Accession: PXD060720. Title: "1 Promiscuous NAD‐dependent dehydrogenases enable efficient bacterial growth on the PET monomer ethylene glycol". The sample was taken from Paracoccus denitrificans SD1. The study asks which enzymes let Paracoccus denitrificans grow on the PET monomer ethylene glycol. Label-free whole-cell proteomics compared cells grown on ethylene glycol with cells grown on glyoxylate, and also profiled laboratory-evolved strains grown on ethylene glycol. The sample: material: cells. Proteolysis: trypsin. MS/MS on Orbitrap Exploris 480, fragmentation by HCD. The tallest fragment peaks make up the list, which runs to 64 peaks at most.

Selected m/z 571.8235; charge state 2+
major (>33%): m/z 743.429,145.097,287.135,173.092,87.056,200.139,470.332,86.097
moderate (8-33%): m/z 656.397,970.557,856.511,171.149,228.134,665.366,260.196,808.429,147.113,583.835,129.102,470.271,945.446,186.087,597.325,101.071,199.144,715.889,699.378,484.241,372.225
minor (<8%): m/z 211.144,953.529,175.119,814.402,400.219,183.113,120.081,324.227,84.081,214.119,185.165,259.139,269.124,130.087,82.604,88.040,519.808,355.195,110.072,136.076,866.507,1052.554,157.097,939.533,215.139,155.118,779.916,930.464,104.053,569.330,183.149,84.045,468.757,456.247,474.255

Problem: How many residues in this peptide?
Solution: Peptide length = 11 residues.

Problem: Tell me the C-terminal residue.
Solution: Lysine, K.

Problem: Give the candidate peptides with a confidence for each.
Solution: TANISGEPLLK, 99%

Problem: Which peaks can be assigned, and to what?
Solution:
147.113,y1
260.196,y2
470.332,y4
656.397,y6
743.429,y7
856.511,y8
970.557,y9
173.092,b2
287.135,b3
400.219,b4
129.102,y1-H2O
130.087,y1-NH3
953.529,y9-NH3
269.124,b3-H2O
145.097,a2
259.139,a3
372.225,a4
183.149,PL-CO internal
186.087,AN internal
200.139,NI-CO internal
211.144,PL internal
228.134,NI internal
324.227,PLL internal
84.045,imm E-H2O
84.081,imm K-NH3
86.097,imm L/I
87.056,imm N

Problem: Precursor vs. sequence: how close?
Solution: With a calculated m/z of 571.8244, the error comes to -1.6 ppm.

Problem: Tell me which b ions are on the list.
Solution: b2, b3 and b4.